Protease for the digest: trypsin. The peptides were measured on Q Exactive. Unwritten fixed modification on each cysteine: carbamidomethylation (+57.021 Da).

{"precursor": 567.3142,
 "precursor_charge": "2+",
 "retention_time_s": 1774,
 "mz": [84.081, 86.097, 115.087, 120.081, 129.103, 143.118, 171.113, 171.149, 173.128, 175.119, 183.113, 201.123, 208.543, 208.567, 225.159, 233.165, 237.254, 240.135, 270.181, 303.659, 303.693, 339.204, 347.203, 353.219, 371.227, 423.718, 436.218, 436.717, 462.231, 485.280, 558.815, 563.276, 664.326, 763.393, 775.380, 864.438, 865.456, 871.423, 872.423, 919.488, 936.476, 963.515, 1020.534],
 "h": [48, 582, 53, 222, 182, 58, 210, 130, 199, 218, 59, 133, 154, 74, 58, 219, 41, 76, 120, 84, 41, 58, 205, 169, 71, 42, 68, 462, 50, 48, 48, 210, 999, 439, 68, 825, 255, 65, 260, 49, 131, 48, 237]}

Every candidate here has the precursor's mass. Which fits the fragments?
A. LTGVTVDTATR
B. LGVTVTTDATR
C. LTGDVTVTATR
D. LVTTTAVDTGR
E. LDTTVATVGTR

Answer: B

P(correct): 99%
Annotated peaks: 175.119: y1 | 347.203: y3 | 462.231: y4 | 563.276: y5 | 664.326: y6 | 763.393: y7 | 864.438: y8 | 963.515: y9 | 1020.534: y10 | 171.113: b2 | 270.181: b3 | 371.227: b4 | 423.718: y8-H2O++ | 353.219: b4-H2O | 143.118: a2 | 173.128: internal VT-CO | 183.113: internal VT-H2O | 201.123: internal VT | 86.097: immonium L/I